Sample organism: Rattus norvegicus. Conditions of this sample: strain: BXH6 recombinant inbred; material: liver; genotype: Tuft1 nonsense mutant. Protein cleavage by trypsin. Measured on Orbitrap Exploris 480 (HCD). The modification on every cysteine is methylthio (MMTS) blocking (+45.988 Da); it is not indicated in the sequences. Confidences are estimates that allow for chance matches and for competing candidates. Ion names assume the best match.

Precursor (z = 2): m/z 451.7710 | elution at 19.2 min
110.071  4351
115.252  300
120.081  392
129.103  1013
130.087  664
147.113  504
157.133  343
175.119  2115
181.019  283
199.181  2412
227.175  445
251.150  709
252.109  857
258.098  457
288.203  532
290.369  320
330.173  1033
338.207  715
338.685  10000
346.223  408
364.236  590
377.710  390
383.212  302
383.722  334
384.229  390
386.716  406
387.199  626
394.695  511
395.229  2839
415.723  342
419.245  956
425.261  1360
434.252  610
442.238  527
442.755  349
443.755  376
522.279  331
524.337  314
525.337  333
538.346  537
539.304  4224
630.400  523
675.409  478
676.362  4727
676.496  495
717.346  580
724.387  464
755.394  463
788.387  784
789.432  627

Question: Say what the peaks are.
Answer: 110.071 is imm H | 175.119 is y1 | 199.181 is a2 | 227.175 is b2 | 251.150 is internal LH | 252.109 is internal HN | 288.203 is y2 | 330.173 is y5-NH3 2+ | 338.685 is y5 2+ | 346.223 is b3-H2O | 364.236 is b3 | 386.716 is y6-NH3 2+ | 395.229 is y6 2+ | 425.261 is y3 | 522.279 is y4-NH3 | 539.304 is y4 | 676.362 is y5

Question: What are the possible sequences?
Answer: LLHNHLR
Probability correct: 99%
Other possibilities: none

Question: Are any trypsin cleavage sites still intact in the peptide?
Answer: Missed cleavages: none.

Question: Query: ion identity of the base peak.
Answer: At m/z 338.685: y5 2+, corresponding to the last 5 residues (HNHLR), charge 2+.

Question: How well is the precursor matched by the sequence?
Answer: The calculated m/z comes out at 451.7696, for an error of +3.1 ppm.

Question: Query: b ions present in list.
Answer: b2 and b3.